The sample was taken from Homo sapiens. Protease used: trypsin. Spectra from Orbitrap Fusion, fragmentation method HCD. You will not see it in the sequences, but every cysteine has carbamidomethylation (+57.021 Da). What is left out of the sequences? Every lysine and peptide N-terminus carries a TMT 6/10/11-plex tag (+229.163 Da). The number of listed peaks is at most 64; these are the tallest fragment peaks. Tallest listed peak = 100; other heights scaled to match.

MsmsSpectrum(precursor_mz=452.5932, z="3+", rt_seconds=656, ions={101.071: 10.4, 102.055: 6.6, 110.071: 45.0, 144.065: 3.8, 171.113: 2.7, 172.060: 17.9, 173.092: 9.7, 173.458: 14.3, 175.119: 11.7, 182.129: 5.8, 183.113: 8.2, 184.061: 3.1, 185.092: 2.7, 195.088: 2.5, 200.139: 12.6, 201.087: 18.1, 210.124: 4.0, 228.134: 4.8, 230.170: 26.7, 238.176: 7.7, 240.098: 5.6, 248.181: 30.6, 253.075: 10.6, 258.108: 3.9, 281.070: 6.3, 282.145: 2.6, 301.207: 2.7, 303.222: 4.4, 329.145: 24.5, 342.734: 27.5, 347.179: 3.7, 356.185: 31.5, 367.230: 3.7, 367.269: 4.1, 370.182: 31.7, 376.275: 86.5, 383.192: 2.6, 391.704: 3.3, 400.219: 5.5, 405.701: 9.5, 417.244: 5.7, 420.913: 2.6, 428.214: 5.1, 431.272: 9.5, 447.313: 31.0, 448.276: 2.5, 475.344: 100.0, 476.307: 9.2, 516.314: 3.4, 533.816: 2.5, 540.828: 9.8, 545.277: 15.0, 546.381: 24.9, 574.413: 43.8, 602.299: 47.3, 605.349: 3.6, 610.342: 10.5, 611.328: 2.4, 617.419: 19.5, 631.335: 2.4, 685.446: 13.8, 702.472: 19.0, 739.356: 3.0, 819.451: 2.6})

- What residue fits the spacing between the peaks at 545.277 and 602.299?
  Gap: 57.022 | Match: glycine (G) | Residue mass: 57.021

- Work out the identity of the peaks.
  376.28 y1 | 447.31 y2 | 546.38 y3 | 617.42 y4 | 301.21 b1 | 545.28 b3 | 602.30 b4 | 739.36 b5 | 370.18 b5++ | 405.70 b6++ | 102.06 E immonium | 110.07 H immonium | 230.17 intact tag

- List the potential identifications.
  AEDGHAVAK
Probability correct: 99%